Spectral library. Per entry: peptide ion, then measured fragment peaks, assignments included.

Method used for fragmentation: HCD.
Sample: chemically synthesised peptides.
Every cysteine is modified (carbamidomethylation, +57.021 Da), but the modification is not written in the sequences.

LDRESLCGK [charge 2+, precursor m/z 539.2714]
129.102   999 = y1-H2O+
130.086   387 = y1-NH3+
133.043   431 = imm(C(cam))
136.076   53
141.102   47
147.113   471 = y1+
175.119   81
183.113   49
186.124   277 = y2-H2O+
187.108   108 = y2-NH3+
201.123   73 = a2+
204.134   837 = y2+
218.060   77 = int(CG)
273.156   47
334.690   49
343.695   260
346.154   72 = y3-H2O+
347.137   111 = y3-NH3+
364.165   530 = y3+
368.193   47 = b3-NH3+
385.219   145 = b3+
392.743   89
425.216   377 = y7++
456.773   248
477.251   49 = y4+
482.729   80 = y8++
484.763   57
486.270   110 = a4+
493.768   78
497.241   46
514.262   90 = b4+
515.294   84
530.266   52 = precursor-H2O++
530.762   113 = precursor-NH3++
564.281   71 = y5+
566.257   49
573.299   140 = a5+
583.284   85 = b5-H2O+
584.272   85 = b5-NH3+
601.294   532 = b5+
618.317   61
668.370   57
670.320   55
675.317   67 = y6-H2O+
684.363   73
686.384   766 = a6+
693.317   79 = y6+
696.373   71 = b6-H2O+
703.323   54
713.391   62
714.379   706 = b6+
721.326   64
731.408   81
783.400   258
832.401   81 = y7-NH3+
840.421   46
846.414   371 = a7+
874.405   319 = b7+
903.434   312 = a8+
931.432   275 = b8+
947.431   105 = y8-NH3+
948.442   116 = y8-NH3+ 13C
949.439   301
964.457   80 = y8+
Chance of being right: 99%

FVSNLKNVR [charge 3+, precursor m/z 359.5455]
103.054   32
110.071   16
112.087   61 = imm(R-NH3)
115.050   27
115.087   44
116.070   26
120.081   999 = imm(F)
128.107   73
129.102   419
130.065   23
130.087   78
136.076   94
141.102   22
143.118   43
147.113   71
156.101   15
157.061   42
158.093   77 = y1-NH3+
159.091   48
159.113   30
170.060   21
171.113   23
175.119   270 = y1+
183.113   24
183.149   25
185.056   25
186.124   25 = int(NV-CO)
197.164   16
199.107   18
199.180   21
200.139   35
202.083   105 = int(SN)
207.113   23
214.119   21 = int(NV)
219.149   84 = a2+
226.120   17
227.103   24
240.134   50
262.152   17
274.188   43 = y2+
288.203   21
312.205   29
315.210   21 = y5++
345.224   103
354.177   16
363.719   19 = y6-NH3++
371.205   21 = y3-NH3+
379.247   17
388.230   137 = y3+
399.238   23
407.234   18 = y7-NH3++
409.218   84
415.750   24 = y7++
499.303   28 = y4-NH3+
516.325   208 = y4+
518.315   30
526.313   15
531.308   54
548.290   48
629.410   99 = y5+
644.385   38
726.434   20 = y6-NH3+
743.457   40 = y6+
830.491   32 = y7+
Chance of being right: 99%

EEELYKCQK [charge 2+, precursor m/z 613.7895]
102.055   423 = a1+
110.071   70
129.065   87
129.102   999 = y1-H2O+
130.049   51
130.087   259 = y1-NH3+
133.042   66 = imm(C(cam))
136.076   281 = imm(Y)
147.113   335 = y1+
167.081   77
175.119   167
178.063   82
195.076   215
197.128   79
213.087   213
215.138   123 = int(EL-CO)
231.098   567 = a2+
233.127   80
239.150   60
240.134   106
241.082   659 = b2-H2O+
243.133   94 = int(EL)
249.159   65
257.160   136 = y2-H2O+
258.144   172 = y2-NH3+
259.092   376 = b2+
275.171   115 = y2+
289.096   198 = int(CQ)
290.078   56
292.165   285 = int(YK)
309.155   79
342.128   100
352.114   111
363.684   68 = y5++
370.125   459 = b3-H2O+
388.134   256 = b3+
400.166   112
417.192   117 = y3-H2O+
418.172   160 = y3-NH3+
420.224   64 = y6++
435.202   675 = y3+
452.196   130 = int(YKC)
455.210   63
475.741   158 = y7-H2O++
483.209   108 = b4-H2O+
517.246   49
528.258   85
540.264   81 = y8-H2O++
546.270   105 = y4-NH3+
549.269   56 = y8++
563.300   383 = y4+
565.284   97 = int(LYKC)
581.304   127
598.263   71
604.790   152 = precursor-H2O++
676.320   70
694.328   96
709.338   139 = y5-NH3+
726.357   555 = y5+
792.438   80
822.390   62
839.448   228 = y6+
840.437   83
968.485   148 = y7+
Chance of being right: 99%

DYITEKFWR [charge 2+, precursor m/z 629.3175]
120.081   15 = imm(F)
129.102   137
136.076   133 = imm(Y)
158.092   19 = y1-NH3+
169.061   14
175.119   157 = y1+
183.149   13
186.088   36
187.144   31 = int(IT-CO)
188.071   13
191.081   28
197.129   29 = int(IT-H2O)
203.100   30
206.082   18
211.144   15
215.139   42 = int(IT)
231.098   26 = int(TE)
233.092   39
240.134   46
242.159   29
249.160   58 = int(YI-CO)
251.103   999 = a2+
258.141   13
277.154   14 = int(YI)
279.097   383 = b2+
306.162   14 = int(FW-CO)
318.684   18 = y4++
326.170   15
334.154   25 = int(FW)
340.187   32
344.172   38 = y2-NH3+
359.193   27 = int(TEK)
361.198   87 = y2+
374.206   21
392.182   32 = b3+
405.220   41
424.724   13 = y6-H2O++
433.730   96 = y6++
439.259   29
475.219   24 = b4-H2O+
488.252   21
490.273   47 = y7++
491.241   29 = y3-NH3+
493.227   17 = b4+
504.294   19
506.261   52 = int(TEKF)
508.267   185 = y3+
571.806   14 = y8++
602.313   14
619.340   49 = y4-NH3+
636.362   290 = y4+
692.341   13
747.394   22 = y5-H2O+
748.384   24 = y5-NH3+
765.404   208 = y5+
805.418   13
822.426   44
848.441   31 = y6-H2O+
849.429   56 = y6-NH3+
866.452   643 = y6+
943.541   21
961.520   14 = y7-H2O+
962.518   21 = y7-NH3+
979.536   195 = y7+
Chance of being right: 99%